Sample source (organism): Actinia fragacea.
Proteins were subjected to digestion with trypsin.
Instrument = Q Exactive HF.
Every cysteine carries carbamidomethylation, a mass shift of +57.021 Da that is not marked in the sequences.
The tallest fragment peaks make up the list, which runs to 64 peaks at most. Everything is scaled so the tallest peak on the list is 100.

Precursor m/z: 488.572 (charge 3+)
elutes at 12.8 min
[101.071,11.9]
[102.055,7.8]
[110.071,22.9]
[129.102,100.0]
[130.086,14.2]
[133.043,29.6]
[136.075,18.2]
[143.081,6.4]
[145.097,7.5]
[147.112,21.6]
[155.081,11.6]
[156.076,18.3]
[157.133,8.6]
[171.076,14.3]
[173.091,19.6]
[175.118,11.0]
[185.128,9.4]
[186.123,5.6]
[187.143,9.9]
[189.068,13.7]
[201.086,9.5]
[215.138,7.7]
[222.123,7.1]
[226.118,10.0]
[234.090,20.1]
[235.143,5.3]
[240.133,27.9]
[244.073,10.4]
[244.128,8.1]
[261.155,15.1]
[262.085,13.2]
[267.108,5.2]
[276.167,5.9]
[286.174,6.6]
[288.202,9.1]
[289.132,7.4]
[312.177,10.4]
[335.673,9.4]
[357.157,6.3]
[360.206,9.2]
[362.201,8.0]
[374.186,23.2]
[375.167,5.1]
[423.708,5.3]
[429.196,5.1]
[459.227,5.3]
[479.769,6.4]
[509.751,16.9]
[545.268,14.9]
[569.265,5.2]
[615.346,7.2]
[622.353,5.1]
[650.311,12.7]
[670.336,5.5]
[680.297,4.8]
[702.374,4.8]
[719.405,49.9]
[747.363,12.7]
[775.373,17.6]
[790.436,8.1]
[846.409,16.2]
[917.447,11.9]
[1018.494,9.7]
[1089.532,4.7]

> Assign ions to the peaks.
y1 +K	147.112
y2 +N	261.155
y4 2+ +PE	244.128
y5 +K	615.346
y6 +C	775.373
y7 +A	846.409
y7 2+	423.708
y8 +A	917.447
y8 2+	459.227
y9 +T	1018.494
y9 2+	509.751
y10 +A	1089.532
y10 2+	545.268
b2 +CT	262.085
b3 +L	375.167
y1-H2O	129.102
y1-NH3	130.086
b2-H2O	244.073
b3-H2O	357.157
a1	133.043
a2	234.090
int. TLA	286.174
imm. E	102.055

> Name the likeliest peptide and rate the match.
CTLATAACKPENK
Posterior probability: 99%

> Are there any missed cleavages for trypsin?
The peptide contains none.